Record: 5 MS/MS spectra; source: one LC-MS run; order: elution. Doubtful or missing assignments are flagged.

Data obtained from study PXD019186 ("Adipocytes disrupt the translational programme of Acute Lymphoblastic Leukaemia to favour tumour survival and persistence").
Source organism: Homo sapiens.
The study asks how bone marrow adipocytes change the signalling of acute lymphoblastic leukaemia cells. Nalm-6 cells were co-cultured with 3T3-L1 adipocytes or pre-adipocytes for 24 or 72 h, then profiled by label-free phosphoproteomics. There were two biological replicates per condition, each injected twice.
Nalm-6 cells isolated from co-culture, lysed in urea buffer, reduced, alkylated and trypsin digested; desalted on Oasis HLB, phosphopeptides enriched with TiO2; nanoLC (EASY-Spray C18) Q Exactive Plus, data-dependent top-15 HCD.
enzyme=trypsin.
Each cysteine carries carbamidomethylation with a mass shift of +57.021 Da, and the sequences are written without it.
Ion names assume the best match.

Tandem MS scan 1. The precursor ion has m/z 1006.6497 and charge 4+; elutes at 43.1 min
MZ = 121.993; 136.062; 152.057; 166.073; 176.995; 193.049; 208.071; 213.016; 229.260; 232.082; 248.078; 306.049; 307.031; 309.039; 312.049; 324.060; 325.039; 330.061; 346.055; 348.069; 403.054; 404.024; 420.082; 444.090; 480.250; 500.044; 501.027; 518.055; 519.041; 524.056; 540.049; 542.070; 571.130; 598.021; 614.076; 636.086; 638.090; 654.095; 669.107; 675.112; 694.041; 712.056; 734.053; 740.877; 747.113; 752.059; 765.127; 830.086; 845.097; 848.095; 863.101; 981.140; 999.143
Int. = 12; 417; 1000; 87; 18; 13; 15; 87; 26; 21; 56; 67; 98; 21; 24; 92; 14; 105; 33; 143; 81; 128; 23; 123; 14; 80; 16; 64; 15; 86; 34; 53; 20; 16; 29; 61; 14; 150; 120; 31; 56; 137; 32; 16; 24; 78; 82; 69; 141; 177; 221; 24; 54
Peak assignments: none
Proposed peptides: no confident match

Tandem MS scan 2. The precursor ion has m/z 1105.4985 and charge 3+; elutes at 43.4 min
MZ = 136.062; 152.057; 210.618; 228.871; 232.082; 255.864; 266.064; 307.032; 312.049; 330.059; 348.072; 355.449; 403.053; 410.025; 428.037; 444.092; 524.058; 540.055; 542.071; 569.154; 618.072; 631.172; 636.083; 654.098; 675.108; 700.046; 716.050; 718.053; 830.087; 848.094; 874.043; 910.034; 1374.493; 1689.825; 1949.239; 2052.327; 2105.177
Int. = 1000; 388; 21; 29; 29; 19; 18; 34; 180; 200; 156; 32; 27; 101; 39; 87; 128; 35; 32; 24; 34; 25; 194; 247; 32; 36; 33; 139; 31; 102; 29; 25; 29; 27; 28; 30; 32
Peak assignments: none
Proposed peptides: unassigned

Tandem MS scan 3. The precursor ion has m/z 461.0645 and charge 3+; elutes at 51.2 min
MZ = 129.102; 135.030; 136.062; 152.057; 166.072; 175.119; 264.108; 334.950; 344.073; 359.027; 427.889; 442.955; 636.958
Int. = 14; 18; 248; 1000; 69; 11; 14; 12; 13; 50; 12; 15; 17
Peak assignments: none
Proposed peptides: unknown

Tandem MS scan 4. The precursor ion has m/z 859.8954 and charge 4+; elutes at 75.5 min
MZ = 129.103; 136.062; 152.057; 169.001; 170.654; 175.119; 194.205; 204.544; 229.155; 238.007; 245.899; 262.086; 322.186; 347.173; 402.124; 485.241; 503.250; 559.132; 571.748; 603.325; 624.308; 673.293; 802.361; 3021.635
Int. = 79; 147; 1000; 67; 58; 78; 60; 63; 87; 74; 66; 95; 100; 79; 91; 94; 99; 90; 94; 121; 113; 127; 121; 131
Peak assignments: none
Proposed peptides: not identified

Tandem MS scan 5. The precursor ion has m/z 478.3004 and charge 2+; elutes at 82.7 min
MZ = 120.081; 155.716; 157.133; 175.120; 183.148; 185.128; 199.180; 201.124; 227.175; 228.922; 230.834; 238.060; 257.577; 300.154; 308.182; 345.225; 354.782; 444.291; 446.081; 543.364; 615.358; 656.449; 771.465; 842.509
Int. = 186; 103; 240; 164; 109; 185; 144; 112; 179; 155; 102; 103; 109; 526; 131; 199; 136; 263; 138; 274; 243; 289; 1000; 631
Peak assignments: 175.120 = y(1); 345.225 = y(3); 771.465 = y(7); 842.509 = y(8); 185.128 = b(2); 157.133 = a(2)
Proposed peptides:
1) LALEALVAR (prob. 0.65)